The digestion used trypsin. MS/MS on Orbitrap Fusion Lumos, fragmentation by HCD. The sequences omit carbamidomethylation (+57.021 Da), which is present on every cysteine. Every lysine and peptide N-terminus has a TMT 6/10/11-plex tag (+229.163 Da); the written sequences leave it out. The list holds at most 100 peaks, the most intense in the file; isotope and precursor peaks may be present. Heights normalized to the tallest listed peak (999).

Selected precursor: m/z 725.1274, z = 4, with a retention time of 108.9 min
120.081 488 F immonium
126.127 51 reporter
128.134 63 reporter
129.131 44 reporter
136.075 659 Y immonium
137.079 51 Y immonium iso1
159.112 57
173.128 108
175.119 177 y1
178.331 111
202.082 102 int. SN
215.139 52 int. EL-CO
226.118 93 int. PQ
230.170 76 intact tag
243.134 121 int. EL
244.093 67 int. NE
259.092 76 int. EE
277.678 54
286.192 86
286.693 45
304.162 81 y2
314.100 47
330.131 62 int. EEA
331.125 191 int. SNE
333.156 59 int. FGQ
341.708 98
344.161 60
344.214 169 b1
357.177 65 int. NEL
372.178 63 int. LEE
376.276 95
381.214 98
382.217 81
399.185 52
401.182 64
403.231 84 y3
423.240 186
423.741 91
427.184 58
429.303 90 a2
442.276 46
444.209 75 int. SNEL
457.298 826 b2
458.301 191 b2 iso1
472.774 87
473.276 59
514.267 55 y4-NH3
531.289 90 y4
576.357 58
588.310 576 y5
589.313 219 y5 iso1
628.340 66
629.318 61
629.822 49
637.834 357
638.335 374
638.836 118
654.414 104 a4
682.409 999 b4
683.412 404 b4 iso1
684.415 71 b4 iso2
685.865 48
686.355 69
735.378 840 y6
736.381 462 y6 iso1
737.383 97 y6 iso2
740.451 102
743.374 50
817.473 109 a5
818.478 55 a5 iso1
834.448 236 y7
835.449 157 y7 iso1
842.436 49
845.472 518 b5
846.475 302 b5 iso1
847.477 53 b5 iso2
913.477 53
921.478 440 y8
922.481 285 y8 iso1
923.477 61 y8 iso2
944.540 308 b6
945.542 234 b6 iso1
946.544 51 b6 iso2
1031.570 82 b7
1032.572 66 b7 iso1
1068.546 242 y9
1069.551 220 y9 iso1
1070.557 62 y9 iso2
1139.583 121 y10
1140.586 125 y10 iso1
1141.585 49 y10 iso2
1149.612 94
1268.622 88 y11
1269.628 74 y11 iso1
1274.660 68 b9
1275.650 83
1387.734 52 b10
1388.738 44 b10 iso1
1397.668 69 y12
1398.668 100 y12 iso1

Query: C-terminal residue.
R = arginine.

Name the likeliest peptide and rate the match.
NLPQYVSNELLEEAFSVFGQVER (very high)